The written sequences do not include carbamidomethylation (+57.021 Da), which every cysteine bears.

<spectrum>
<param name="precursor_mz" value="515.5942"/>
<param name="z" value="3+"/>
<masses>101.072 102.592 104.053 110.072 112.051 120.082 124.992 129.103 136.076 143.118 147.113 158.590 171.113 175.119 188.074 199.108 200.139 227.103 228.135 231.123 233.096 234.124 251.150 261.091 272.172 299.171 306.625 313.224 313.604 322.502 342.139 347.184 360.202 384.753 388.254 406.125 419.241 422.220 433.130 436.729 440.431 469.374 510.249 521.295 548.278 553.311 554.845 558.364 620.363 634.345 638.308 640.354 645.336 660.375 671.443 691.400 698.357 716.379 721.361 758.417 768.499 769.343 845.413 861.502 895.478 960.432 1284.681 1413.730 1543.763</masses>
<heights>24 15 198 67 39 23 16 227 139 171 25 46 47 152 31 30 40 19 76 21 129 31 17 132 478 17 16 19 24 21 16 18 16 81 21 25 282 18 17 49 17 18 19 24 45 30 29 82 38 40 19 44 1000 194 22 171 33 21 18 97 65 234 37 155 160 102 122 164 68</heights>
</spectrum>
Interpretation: MENFKHLPEPFR
ID confidence: firm, 99%
Mods: none; Chemical formula: C71H105N19O18S; Calculated monoisotopic mass: 1543.7606 Da; Explained intensity: 49%; Backbone bonds with an ion: 8 of 11; Protein: Tryptophanase (tnaA, Q8XB34); Observed mass: 1543.761 Da
Fragment assignments: 175.12 [y1], 419.24 [y3], 548.28 [y4], 645.34 [y5], 758.42 [y6], 895.48 [y7], 1284.68 [y10], 1413.73 [y11], 261.09 [b2], 698.36 [y11-H2O 2+], 769.34 [b6-H2O], 233.10 [a2], 199.11 [PE-CO internal], 227.10 [PE internal], 251.15 [HL internal], 104.05 [Imm-M], 110.07 [Imm-H], 120.08 [Imm-F]

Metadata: Material from Escherichia coli was analysed. Proteins were proteolysed with trypsin. The data come from Q Exactive Plus. Where isotope peaks gave a fragment's charge, it was converted to its singly charged m/z.